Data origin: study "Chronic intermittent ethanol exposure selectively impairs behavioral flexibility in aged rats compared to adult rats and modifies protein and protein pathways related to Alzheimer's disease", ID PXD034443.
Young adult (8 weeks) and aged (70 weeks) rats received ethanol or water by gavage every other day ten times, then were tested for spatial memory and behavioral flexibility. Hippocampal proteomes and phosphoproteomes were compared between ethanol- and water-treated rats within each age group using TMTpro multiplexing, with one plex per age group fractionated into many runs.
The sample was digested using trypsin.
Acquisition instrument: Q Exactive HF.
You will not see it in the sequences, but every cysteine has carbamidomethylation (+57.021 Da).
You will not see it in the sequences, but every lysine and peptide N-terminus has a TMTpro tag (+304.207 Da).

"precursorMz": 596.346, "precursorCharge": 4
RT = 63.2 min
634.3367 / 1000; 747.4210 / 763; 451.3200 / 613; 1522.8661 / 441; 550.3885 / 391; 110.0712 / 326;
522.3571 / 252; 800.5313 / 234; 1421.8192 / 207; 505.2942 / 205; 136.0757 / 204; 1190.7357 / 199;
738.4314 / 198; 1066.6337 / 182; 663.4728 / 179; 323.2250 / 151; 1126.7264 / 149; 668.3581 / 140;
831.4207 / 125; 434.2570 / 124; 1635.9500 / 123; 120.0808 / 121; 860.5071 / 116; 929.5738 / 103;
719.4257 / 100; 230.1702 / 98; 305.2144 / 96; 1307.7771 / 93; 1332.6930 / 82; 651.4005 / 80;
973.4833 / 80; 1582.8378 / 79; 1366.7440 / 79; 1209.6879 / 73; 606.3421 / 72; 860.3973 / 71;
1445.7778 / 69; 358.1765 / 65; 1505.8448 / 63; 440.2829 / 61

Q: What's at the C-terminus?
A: Lysine, i.e. K.

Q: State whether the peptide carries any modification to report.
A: No.

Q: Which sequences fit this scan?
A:
- EAELLTNLQHEHIVK - almost certain

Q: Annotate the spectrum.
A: 451.32: y1+, 550.39: y2+, 663.47: y3+, 800.53: y4+, 929.57: y5+, 1066.63: y6+, 1307.78: y8+, 1421.82: y9+, 1522.87: y10+, 1635.95: y11+, 434.26: b1+, 505.29: b2+, 634.34: b3+, 747.42: b4+, 860.51: b5+, 1582.84: b11+, 1505.84: y10-NH3+, 606.34: a3+, 719.43: a4+, 110.07: immonium H, 305.21: cleaved tag

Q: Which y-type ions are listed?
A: y1, y2, y3, y4, y5, y6, y8, y9, y10 and y11.

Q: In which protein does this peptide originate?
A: BDNF/NT-3 growth factors receptor (Ntrk2, Q63604), residues 587 to 601 (other genes whose proteins hold it: 2).